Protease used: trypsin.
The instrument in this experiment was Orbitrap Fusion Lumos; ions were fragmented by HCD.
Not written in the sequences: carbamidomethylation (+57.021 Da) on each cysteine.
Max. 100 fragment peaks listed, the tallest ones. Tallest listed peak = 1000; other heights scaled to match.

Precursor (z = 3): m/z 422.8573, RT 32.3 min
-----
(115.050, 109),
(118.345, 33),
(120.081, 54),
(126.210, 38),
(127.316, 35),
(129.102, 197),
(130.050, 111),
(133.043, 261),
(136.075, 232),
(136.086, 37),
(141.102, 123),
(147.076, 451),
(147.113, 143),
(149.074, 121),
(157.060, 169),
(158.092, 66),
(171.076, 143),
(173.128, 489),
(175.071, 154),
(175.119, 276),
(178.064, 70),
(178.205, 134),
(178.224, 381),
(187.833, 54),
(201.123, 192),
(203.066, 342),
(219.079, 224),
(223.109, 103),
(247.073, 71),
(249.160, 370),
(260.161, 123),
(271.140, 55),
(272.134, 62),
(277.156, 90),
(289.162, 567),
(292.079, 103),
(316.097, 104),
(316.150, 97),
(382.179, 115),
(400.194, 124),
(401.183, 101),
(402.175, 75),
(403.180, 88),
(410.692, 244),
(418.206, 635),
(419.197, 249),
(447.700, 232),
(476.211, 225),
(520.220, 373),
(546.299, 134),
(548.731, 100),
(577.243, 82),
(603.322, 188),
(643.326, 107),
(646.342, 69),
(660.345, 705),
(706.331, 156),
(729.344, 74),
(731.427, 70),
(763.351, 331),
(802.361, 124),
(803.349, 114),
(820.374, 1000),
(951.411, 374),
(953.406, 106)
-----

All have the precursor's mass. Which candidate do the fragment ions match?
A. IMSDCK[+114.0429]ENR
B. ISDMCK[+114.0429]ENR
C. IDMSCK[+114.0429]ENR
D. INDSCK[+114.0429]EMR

It's B: ISDMCK[+114.0429]ENR. Matched b and y ion counts: 7 for A, 11 for B, 7 for C and 3 for D.

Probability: 99%
Fragment ions: y1 (175.119) | y2 (289.162) | y3 (418.206) | y4 (660.345) | y5 (820.374) | y5²⁺ (410.692) | y6 (951.411) | y6²⁺ (476.211) | y8²⁺ (577.243) | b2 (201.123) | b3 (316.150) | y1-NH3 (158.092) | y2-NH3 (272.134) | y3-H2O (400.194) | y3-NH3 (401.183) | y4-NH3 (643.326) | y5-H2O (802.361) | y5-NH3 (803.349) | y5-NH3²⁺ (402.175) | a2 (173.128) | internal-SD-CO (175.071) | internal-SD (203.066) | internal-DM-CO (219.079) | internal-DM (247.073) | internal-MC (292.079) | internal-CK[+114.0429] (403.180) | immonium C(cam) (133.043)